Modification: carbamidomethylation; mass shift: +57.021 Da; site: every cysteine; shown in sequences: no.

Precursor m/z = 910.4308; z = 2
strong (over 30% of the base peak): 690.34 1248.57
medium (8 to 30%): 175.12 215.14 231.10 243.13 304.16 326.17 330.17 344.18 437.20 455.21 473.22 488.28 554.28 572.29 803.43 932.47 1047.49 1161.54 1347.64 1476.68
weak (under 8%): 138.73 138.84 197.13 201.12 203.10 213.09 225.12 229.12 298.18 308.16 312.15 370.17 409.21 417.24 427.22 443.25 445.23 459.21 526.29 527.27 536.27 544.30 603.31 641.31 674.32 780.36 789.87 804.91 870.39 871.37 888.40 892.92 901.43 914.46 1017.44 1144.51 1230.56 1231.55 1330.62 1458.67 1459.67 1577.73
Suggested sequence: ELTEVSNDEISDAIER 0.99
Molecular formula: C74H122N20O33; Monoisotopic mass: 1818.8483 Da; Error: -0.7 ppm; Bond coverage: 14 of 15; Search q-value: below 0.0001; Order not fixed by the main ion series: E1-L2
Fragment ions:
* 175.12 = y1
* 304.16 = y2
* 417.24 = y3
* 488.28 = y4
* 603.31 = y5
* 690.34 = y6
* 803.43 = y7
* 932.47 = y8
* 1047.49 = y9
* 1161.54 = y10
* 1248.57 = y11
* 1347.64 = y12
* 674.32 = y12++
* 1476.68 = y13
* 1577.73 = y14
* 243.13 = b2
* 344.18 = b3
* 473.22 = b4
* 572.29 = b5
* 888.40 = b8
* 1017.44 = b9
* 914.46 = y8-H2O
* 1144.51 = y10-NH3
* 1230.56 = y11-H2O
* 1231.55 = y11-NH3
* 1330.62 = y12-NH3
* 1458.67 = y13-H2O
* 780.36 = y14-H2O++
* 225.12 = b2-H2O
* 326.17 = b3-H2O
* 455.21 = b4-H2O
* 554.28 = b5-H2O
* 641.31 = b6-H2O
* 870.39 = b8-H2O
* 871.37 = b8-NH3
* 215.14 = a2
* 445.23 = a4
* 544.30 = a5
* 901.43 = precursor-H2O++
* 201.12 = internal IS
* 203.10 = internal TE-CO
* 213.09 = internal TE-H2O
* 229.12 = internal EV
* 231.10 = internal TE
* 312.15 = internal TEV-H2O
* 330.17 = internal TEV
* 443.25 = internal LTEV
* 1459.67 = y13-H2O iso1

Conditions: Conditions of this sample: organism: Synechococcus; treatment: uninfected. Enzyme used for proteolysis: trypsin. For these measurements the instrument was Q Exactive and fragmentation was done by HCD.